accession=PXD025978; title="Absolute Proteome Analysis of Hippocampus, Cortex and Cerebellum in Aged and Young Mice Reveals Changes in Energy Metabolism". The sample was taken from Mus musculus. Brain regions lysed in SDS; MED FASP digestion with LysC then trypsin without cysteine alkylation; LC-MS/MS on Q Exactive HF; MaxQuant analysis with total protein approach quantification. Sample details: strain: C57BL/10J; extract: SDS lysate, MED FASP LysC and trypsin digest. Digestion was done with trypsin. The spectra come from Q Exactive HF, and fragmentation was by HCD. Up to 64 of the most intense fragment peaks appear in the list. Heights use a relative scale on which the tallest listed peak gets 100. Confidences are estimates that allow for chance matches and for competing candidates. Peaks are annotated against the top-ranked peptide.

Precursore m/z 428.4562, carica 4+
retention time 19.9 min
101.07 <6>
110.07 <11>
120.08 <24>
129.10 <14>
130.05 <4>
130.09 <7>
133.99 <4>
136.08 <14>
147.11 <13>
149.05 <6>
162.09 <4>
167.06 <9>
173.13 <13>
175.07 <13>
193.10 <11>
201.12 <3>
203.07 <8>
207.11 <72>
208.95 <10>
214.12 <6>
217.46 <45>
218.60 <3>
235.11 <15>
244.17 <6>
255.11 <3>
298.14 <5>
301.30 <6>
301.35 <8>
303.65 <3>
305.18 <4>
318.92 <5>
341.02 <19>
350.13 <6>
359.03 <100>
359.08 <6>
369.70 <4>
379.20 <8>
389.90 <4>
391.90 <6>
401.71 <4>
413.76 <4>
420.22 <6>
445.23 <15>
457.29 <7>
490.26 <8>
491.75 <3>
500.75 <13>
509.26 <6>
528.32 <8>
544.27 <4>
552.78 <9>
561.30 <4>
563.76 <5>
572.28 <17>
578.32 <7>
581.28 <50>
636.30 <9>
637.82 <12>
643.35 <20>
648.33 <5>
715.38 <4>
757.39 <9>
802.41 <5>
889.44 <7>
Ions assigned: 207.11 a2, 581.28 y11^2+, 120.08 Imm-F, 572.28 y11-H2O^2+, 235.11 b2, 445.23 y8^2+, 129.10 y1-H2O, 147.11 y1, 173.13 internal SL-CO, 175.07 internal SS, 500.75 y9-NH3^2+, 637.82 y12^2+, 110.07 Imm-H, 552.78 y10^2+, 203.07 internal DS, 578.32 y5, 130.09 y1-NH3, 889.44 y8, 350.13 b3, 101.07 Imm-Q, 509.26 y9^2+, 802.41 y7, 561.30 y5-NH3, 401.71 y7^2+, 715.38 y6, 544.27 y10-NH3^2+, 201.12 internal SL
Proposed peptides:
#1 SFDSLGSQSSHSRTSK | confident, 99%
Theoretical neutral mass: 1709.7969 Da | Explained intensity: 48% | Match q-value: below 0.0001 | Protein: Rho guanine nucleotide exchange factor 7 (Arhgef7, Q9ES28) | Neutral mass: 1709.796 Da | Order not fixed by the main ion series: S1-F2, S12-S15